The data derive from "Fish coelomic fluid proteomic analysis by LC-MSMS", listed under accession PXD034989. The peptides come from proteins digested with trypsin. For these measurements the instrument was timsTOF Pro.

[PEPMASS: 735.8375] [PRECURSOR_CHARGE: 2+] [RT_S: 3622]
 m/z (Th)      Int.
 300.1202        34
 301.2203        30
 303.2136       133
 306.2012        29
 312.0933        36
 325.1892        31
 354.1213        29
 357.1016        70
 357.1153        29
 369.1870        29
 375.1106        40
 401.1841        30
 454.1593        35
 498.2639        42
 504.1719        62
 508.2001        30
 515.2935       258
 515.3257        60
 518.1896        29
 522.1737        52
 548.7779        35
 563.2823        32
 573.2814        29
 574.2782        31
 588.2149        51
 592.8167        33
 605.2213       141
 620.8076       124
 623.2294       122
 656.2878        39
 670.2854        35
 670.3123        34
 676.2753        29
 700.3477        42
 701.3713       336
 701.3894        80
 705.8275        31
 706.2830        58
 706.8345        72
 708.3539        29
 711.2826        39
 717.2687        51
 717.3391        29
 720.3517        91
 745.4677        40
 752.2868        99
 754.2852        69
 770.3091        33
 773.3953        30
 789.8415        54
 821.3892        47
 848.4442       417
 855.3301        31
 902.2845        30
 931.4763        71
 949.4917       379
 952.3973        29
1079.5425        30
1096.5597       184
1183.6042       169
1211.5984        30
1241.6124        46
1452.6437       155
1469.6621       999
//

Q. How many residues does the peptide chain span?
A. Its length is 12 residues.

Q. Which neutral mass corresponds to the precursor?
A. Computed: 1469.660 Da. Method: (m/z − 1.00728) × 2.

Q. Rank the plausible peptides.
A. {"DDGSFTFWPDRK": 0.99}

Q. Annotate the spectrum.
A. 303.2136 y2 | 515.2935 y4 | 701.3713 y5 | 848.4442 y6 | 949.4917 y7 | 1096.5597 y8 | 548.7779 y8++ | 1183.6042 y9 | 620.8076 y10++ | 375.1106 b4 | 522.1737 b5 | 623.2294 b6 | 770.3091 b7 | 498.2639 y4-NH3 | 931.4763 y7-H2O | 1079.5425 y8-NH3 | 357.1016 b4-H2O | 504.1719 b5-H2O | 605.2213 b6-H2O | 752.2868 b7-H2O | 369.1870 PDR internal

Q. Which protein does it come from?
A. Uncharacterized protein (LOC116042790, A0A8C9WZR1, Sander lucioperca), residues 1054 to 1065.

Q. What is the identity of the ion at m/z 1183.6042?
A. m/z 1183.6042: y9, the last 9 residues (SFTFWPDRK), charge 1+.

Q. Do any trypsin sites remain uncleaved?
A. It contains 1, located after R11.

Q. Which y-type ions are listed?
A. y2, y4, y5, y6, y7, y8, y9 and y10.